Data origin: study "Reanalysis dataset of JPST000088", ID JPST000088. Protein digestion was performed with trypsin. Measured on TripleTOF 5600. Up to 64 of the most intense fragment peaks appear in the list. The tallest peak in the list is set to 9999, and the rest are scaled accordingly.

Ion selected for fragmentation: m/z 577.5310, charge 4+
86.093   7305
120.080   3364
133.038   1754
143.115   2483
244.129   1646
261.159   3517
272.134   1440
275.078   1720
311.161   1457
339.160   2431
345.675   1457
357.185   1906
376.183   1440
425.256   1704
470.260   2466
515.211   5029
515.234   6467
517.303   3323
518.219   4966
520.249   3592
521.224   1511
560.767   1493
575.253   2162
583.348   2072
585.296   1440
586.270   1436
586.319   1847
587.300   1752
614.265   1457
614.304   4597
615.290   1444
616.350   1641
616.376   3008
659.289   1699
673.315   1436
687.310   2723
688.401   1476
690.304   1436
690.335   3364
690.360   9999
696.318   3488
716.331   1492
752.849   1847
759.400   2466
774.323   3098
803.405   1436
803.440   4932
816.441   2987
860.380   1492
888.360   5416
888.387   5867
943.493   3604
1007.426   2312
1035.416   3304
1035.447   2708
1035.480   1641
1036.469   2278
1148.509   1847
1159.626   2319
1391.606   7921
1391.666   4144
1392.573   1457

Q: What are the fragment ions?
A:
y2+ +NK 261.159
y3+ +D 376.183
y7+ 690.335
y7++ 345.675
y8+ +L 803.440
b2+ +RD 272.134
b4+ +EN 515.211
b6+ +VC[+57.0215] 774.323
b7+ +N 888.360
b8+ +F 1035.447
b8++ 518.219
b9+ +L 1148.509
b12+ +EGG 1391.606
b13++ +L 752.849
y2-NH3+ 244.129
y7-NH3+ 673.315
b11-NH3++ 659.289
b12-H2O++ 687.310
immonium F 120.080

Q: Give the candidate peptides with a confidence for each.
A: RDENVC[+57.0215]NFLEGGLLIGGSDNK
Probability correct: 0.99